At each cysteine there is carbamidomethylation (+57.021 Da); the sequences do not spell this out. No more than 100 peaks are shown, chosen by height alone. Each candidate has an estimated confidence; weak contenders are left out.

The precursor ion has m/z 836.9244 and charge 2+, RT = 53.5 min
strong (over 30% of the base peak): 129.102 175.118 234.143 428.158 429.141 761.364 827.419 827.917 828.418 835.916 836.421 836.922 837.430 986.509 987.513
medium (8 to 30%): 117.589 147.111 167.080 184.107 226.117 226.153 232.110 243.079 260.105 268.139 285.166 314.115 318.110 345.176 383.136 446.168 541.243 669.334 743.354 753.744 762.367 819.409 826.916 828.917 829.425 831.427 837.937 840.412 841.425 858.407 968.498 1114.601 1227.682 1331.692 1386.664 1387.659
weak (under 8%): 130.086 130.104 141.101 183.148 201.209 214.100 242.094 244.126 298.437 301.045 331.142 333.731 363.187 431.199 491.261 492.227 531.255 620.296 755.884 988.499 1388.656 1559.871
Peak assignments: 147.111 is y1 +K, 234.143 is y2 +S, 363.187 is y3 +E, 492.227 is y4 +E, 761.364 is y7 +PAT, 986.509 is y9 +PK, 1114.601 is y10 +K, 1227.682 is y11 +L, 260.105 is b2 +QM, 331.142 is b3 +A, 446.168 is b4 +D, 129.102 is y1-H2O, 130.086 is y1-NH3, 345.176 is y3-H2O, 743.354 is y7-H2O, 968.498 is y9-H2O, 242.094 is b2-H2O, 243.079 is b2-NH3, 314.115 is b3-NH3, 428.158 is b4-H2O, 429.141 is b4-NH3, 541.243 is b5-H2O, 669.334 is b6-H2O, 232.110 is a2, 827.917 is p-H2O++, 226.153 is int KP, 318.110 is int MAD, 130.104 is y1-H2O isotope, 762.367 is y7 isotope, 828.418 is p-H2O++ isotope, 828.917 is p-H2O++ 2nd isotope, 829.425 is p-H2O++ 3rd isotope, 987.513 is y9 isotope
Putative peptide: QMADLKPKPATEESK
Estimated probability: 99%
Not ruled out: none found
Elemental formula: C71H121N19O25S; Precursor error: -9.5 ppm; Neutral mass: 1671.834 Da; Cleavage: one end was not made by the enzyme

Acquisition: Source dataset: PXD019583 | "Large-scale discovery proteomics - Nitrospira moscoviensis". Sample source (organism): Nitrospira moscoviensis. Proteins were digested with trypsin. The data come from Q Exactive.